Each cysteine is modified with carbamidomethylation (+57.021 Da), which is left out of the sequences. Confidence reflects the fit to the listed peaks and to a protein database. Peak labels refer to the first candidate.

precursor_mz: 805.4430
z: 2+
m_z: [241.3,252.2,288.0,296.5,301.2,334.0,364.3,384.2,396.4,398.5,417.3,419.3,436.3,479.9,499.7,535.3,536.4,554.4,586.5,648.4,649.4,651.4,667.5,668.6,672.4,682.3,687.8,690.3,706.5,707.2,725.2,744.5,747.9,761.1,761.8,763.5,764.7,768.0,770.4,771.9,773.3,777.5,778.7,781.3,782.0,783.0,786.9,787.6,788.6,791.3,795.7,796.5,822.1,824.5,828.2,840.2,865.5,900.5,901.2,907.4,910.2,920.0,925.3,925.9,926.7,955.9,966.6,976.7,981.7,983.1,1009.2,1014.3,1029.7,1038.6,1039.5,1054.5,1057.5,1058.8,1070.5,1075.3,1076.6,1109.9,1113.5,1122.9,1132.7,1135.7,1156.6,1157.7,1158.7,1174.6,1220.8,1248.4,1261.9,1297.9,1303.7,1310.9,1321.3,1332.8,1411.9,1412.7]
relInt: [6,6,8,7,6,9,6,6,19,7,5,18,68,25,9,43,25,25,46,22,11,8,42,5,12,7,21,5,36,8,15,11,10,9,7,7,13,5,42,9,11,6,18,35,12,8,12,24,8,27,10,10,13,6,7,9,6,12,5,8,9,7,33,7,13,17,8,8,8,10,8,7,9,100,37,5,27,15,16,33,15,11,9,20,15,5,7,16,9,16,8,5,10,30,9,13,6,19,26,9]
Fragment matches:
436.3	y3
535.3	y4
648.4	y5
925.3	y7
1038.6	y8
1297.9	y11
1411.9	y13
706.5	y13^2
1075.3	b11
1174.6	b12
419.3	y3-NH3
554.4	b7-H2O
667.5	b8-H2O
781.3	b9-H2O
1057.5	b11-H2O
1156.6	b12-H2O
1157.7	b12-NH3
1303.7	b13-H2O
796.5	precursor-H2O^2
649.4	y5 iso1
668.6	b8-H2O iso1
1039.5	y8 iso1
1158.7	b12-NH3 iso1
1412.7	y13 iso1
Call: VVGGSTALNYLVFNR
Reliability: very high
Mods: none
Precursor error: +5.6 ppm
Intensity explained: 44%
Protein's organism: Serendipita vermifera
Order not shown by the fragments: S5-A7, N9-Y10, F13-R15

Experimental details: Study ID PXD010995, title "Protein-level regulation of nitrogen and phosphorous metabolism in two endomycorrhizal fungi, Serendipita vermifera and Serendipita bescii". The sample under study is from Serendipita vermifera MAFF 305830. Sample conditions: method: 2D LC-MS/MS, LTQ Orbitrap. Peptides were produced with trypsin as the protease. Fragment masses are of low resolution, good to about 0.5 m/z.